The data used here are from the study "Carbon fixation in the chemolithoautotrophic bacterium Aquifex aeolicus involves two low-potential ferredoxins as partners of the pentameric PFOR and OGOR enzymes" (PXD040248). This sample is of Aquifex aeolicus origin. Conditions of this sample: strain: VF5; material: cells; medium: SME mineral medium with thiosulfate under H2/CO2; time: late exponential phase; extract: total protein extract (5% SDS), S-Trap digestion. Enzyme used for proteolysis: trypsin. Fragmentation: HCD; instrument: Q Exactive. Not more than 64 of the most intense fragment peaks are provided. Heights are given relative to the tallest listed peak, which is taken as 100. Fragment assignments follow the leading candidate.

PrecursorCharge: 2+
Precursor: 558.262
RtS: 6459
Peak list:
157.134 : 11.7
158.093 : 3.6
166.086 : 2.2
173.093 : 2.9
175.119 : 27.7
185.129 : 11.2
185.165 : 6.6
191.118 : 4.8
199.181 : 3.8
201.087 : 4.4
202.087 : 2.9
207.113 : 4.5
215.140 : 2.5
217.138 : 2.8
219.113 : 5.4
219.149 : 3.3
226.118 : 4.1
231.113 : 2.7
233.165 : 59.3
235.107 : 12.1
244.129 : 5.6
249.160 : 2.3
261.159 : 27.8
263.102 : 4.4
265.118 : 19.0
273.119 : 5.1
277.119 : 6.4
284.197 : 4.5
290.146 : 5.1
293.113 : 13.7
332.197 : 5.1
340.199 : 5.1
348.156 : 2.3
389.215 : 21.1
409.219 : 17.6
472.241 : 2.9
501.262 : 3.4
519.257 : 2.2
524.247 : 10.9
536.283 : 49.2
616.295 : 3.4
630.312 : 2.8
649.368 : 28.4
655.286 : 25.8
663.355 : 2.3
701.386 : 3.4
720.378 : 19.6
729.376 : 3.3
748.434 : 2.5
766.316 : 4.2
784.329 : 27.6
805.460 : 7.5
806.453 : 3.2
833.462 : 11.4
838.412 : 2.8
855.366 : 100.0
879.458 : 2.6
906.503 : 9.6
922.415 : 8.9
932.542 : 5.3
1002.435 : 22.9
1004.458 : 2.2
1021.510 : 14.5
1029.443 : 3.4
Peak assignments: 158.093 (y_1-NH3), 173.093 (int AE-CO), 175.119 (y_1), 191.118 (int FA-CO), 201.087 (int AE), 207.113 (int FS-CO), 219.113 (int FA), 233.165 (a_2), 235.107 (int FS), 261.159 (b_2), 263.102 (int DF), 332.197 (b_3), 348.156 (int FAE), 409.219 (y_3), 524.247 (y_4), 655.286 (y_5), 766.316 (y_6-H2O), 784.329 (y_6), 855.366 (y_7), 1002.435 (y_8)
Best candidate: LFAEMDFSR
Probability correct: 99%
Runners-up: none in contention
Theoretical neutral mass: 1114.5117 Da; Intensity explained: 53%; Cleavages seen: 7 of 8; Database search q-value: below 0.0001; Source protein: CRISPR type III-B/RAMP module-associated protein Cmr5 (aq_384, O66705); Position in protein: 97-105; Organism: Aquifex aeolicus; Observed mass: 1114.509 Da; Stretches of unproven order: F7-S8
Likely also present: YELDKDTGVIFVDR/3 at m/z 557.28, with 290.146 (y_2), 293.113 (b_2), 389.215 (y_3), 536.283 (y_4), 649.368 (y_5), 748.434 (y_6), 805.460 (y_7), 906.503 (y_8), 922.415 (b_8)